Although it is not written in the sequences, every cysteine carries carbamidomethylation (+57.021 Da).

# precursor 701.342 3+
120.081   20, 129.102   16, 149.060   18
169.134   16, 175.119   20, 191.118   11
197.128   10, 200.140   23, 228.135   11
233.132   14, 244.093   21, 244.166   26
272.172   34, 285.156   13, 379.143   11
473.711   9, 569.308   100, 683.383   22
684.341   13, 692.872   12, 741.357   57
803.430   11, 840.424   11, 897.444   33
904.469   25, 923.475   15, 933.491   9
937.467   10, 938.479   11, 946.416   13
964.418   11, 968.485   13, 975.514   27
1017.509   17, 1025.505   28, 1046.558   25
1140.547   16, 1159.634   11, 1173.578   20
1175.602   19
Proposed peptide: AFCAGADLSALGAGVGDPAEPR 90%
Modifications: only the fixed ones
Molecular formula: C89H140N26O31S
Theoretical neutral mass: 2100.9899 Da
Share of listed intensity explained: 52%
Protein: Probable enoyl-CoA hydratase EchA14 (echA14, P9WNN5)
Position in protein: 61-82
Taxon: Mycobacterium tuberculosis
Precursor neutral mass: 2101.004 Da
Matched peaks:
175.119 → y1
272.172 → y2
569.308 → y5
285.156 → y5^2+
684.341 → y6
741.357 → y7
840.424 → y8
897.444 → y9
968.485 → y10
1025.505 → y11
379.143 → b3
964.418 → b10
946.416 → b10-18
191.118 → a2
228.135 → internal AGV
244.093 → internal GAD
120.081 → F immonium

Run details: Sample: Mycobacterium tuberculosis H37Rv. The proteins were cleaved with trypsin. For these measurements the instrument was Orbitrap Eclipse.